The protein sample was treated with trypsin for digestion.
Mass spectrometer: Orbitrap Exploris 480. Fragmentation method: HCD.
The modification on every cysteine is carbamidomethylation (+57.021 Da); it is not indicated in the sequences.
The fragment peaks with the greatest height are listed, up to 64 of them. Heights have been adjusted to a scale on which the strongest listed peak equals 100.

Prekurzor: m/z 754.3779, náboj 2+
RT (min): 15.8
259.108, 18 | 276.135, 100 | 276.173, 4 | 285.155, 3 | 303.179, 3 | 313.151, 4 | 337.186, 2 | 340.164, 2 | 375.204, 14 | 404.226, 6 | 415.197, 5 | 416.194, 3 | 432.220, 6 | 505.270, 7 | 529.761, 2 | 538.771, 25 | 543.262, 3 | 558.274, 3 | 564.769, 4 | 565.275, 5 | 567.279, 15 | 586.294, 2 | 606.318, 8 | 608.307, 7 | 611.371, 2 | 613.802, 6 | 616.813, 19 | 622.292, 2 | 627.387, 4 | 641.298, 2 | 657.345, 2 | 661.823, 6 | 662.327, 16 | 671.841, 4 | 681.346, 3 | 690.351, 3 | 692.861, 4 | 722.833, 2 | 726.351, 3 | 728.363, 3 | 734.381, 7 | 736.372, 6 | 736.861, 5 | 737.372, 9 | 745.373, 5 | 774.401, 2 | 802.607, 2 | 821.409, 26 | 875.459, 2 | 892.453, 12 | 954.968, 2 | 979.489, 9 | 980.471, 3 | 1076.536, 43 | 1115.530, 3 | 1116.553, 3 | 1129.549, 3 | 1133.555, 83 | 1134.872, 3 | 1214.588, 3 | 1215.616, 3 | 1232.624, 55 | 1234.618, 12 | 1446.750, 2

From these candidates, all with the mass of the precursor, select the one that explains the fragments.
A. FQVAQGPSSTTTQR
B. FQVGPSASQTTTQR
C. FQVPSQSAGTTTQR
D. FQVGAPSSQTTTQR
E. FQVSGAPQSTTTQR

Option: B; peptide: FQVGPSASQTTTQR.

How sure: 99%
Annotation: 303.179 -> y2+, 404.226 -> y3+, 505.270 -> y4+, 606.318 -> y5+, 734.381 -> y6+, 821.409 -> y7+, 892.453 -> y8+, 979.489 -> y9+, 1076.536 -> y10+, 538.771 -> y10++, 1133.555 -> y11+, 567.279 -> y11++, 1232.624 -> y12+, 616.813 -> y12++, 276.135 -> b2+, 375.204 -> b3+, 432.220 -> b4+, 529.761 -> y10-H2O++, 1115.530 -> y11-H2O+, 558.274 -> y11-H2O++, 1215.616 -> y12-NH3+, 608.307 -> y12-NH3++, 671.841 -> y13-H2O++, 259.108 -> b2-NH3+, 415.197 -> b4-NH3+, 745.373 -> precursor-H2O++, 285.155 -> internal QVG, 313.151 -> internal GPSA